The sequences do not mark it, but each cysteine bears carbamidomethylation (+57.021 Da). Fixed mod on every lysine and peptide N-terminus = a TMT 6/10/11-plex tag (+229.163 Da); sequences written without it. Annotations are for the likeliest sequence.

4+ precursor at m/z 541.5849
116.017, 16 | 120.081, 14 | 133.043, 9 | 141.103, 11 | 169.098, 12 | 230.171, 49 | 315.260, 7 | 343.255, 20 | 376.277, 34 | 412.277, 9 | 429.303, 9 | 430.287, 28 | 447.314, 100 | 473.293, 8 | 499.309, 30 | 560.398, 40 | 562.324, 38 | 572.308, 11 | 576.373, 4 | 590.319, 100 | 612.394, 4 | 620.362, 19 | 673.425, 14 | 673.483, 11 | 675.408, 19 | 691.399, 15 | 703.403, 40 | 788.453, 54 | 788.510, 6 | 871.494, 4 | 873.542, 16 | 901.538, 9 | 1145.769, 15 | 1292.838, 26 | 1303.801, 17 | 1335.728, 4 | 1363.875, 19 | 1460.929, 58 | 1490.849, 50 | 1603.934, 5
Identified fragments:
- 376.277: y1 +K
- 447.314: y2 +A
- 560.398: y3 +I
- 673.483: y4 +L
- 788.510: y5 +D
- 1145.769: y6 +K
- 1292.838: y7 +F
- 1363.875: y8 +A
- 1460.929: y9 +P
- 343.255: b1 +L
- 430.287: b2 +S
- 590.319: b3 +C
- 703.403: b4 +L
- 871.494: b6 +PA
- 1490.849: b9 +FKD
- 1603.934: b10 +L
- 429.303: y2-H2O
- 412.277: b2-H2O
- 572.308: b3-H2O
- 315.260: a1
- 562.324: a3
- 675.408: a4
- 141.103: int(PA-CO)
- 169.098: int(PA)
- 473.293: int(KD)
- 576.373: int(AFK)
- 620.362: int(FKD)
- 673.425: int(PAFK)
- 691.399: int(AFKD)
- 788.453: int(PAFKD)
- 901.538: int(PAFKDL)
- 120.081: imm F
- 133.043: imm C(cam)
- 230.171: cleaved tag
ID: LSCLPAFKDLIAK (99%)
PTMs: only the fixed ones
Molecular formula: C92[13C]12H174N19[15N]3O24S
Calculated monoisotopic mass: 2162.3106 Da
Precursor error: -0.0 ppm
Explained intensity: 91%
Order not shown by the fragments: none

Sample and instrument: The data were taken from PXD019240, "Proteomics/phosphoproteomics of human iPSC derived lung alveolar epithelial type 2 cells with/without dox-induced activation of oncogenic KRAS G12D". Species sampled: Homo sapiens. The sample: strain: iPSC line with NKX2-1 GFP and SFTPC tdTomato reporters; material: iPSC-derived alveolar epithelial type 2 cells; genotype: doxycycline-inducible KRAS G12D in AAVS1; extract: whole proteome; tmt mix: doxycycline vs vehicle. The protease used was trypsin. Which instrument? Q Exactive HF-X. Fragment m/z values are singly charged equivalents where a charge could be assigned, and as recorded otherwise.